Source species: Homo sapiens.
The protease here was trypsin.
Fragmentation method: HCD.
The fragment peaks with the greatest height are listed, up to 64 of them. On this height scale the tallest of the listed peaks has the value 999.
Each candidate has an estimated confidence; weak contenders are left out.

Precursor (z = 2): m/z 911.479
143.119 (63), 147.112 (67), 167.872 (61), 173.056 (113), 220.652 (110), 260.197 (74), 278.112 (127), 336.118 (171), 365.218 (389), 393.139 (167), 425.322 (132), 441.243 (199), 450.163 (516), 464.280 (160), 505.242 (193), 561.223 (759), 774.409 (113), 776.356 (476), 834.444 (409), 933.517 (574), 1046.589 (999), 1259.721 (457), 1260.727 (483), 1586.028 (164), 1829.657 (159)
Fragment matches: y1 +K (147.112); y3 +AF (365.218); y4 +V (464.280); y8 (834.444); y9 +V (933.517); y10 +L (1046.589); y12 +NV (1259.721); b1 +(+43.01)-E (173.056); b2 +Y (336.118); b3 +G (393.139); b4 +G (450.163); b7 +LNV (776.356); internal YGG (278.112); internal LVNN (441.243); y12 isotope (1260.727)
Peptide candidates:
1) (+43.01)-EYGGLNVLVNNAAVAFK [secure]
Chemical formula: C82H128N22O25; Theoretical neutral mass: 1820.9421 Da; Share of listed intensity explained: 74%; Source protein: Carbonyl reductase [NADPH] 3 (CBR3, O75828)